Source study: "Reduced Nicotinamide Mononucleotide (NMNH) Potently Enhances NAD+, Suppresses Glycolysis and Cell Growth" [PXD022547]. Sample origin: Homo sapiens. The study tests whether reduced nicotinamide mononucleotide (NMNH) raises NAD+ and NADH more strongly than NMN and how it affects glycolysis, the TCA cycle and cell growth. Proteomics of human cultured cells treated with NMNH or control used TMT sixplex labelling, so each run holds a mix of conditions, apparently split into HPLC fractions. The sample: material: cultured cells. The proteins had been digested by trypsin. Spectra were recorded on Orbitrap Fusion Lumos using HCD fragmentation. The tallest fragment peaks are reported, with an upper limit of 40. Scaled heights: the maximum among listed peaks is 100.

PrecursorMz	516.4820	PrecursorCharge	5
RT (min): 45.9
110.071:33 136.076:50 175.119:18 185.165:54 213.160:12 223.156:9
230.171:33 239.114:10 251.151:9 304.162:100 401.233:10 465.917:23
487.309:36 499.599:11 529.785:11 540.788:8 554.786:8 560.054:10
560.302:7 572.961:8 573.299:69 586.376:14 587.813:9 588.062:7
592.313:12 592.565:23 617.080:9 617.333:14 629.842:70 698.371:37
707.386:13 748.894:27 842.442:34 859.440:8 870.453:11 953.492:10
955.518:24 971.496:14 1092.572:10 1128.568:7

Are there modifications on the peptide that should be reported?
Yes. Modification list: a TMT 6/10/11-plex tag on K4.

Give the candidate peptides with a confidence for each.
IVEK(+229.16)YGYTHLSAGELLRDER (very high, 99%)

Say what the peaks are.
{"110.071": "imm H", "136.076": "imm Y", "175.119": "y1", "185.165": "a2", "213.160": "b2", "223.156": "int. HL-CO", "230.171": "whole tag", "239.114": "int. TH", "251.151": "int. HL", "304.162": "y2", "401.233": "y6++", "465.917": "y12+++", "487.309": "int. EK(+229.16)", "499.599": "y13+++", "529.785": "y9++", "572.961": "y15+++", "573.299": "y10++", "586.376": "int. VEK(+229.16)", "629.842": "y11++", "698.371": "y12++", "748.894": "y13++", "1128.568": "y10-NH3"}